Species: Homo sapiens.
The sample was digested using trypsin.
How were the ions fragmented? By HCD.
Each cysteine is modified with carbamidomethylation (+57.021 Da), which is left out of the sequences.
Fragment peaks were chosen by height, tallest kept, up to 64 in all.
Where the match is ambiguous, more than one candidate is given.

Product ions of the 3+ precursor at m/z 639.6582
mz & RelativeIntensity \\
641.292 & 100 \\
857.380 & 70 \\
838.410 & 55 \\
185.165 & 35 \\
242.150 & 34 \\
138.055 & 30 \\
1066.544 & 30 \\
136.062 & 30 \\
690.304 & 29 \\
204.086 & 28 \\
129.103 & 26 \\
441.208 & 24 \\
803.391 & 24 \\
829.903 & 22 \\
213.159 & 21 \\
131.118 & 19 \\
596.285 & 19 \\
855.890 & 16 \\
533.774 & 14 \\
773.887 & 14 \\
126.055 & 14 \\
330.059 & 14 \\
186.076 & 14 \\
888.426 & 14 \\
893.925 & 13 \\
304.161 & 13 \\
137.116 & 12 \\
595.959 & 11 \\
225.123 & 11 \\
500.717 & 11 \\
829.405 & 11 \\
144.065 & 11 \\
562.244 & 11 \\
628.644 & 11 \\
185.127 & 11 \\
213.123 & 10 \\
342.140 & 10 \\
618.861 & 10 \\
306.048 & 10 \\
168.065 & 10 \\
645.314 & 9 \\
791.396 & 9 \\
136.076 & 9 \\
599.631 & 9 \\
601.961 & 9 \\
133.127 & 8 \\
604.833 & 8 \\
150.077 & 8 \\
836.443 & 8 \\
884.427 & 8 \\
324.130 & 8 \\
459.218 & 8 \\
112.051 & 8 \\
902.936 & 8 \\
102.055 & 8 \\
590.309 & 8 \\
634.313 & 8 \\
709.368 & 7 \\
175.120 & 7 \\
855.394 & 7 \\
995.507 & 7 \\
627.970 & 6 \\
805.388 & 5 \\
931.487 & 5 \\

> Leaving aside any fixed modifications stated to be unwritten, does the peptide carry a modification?
No.

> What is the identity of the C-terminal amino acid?
Arginine [R].

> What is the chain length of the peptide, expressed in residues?
Number of residues: 15.

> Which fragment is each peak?
175.120 y1 | 304.161 y2 | 562.244 y4 | 690.304 y5 | 803.391 y6 | 931.487 y7 | 645.314 y10(2+) | 709.368 y11(2+) | 773.887 y12(2+) | 838.410 y13(2+) | 601.961 y14(3+) | 242.150 b2 | 829.405 y13-H2O(2+) | 829.903 y13-NH3(2+) | 893.925 y14-NH3(2+) | 225.123 b2-NH3 | 102.055 imm E

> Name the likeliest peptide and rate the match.
1) LQEEKTQEKIQEEER | 99%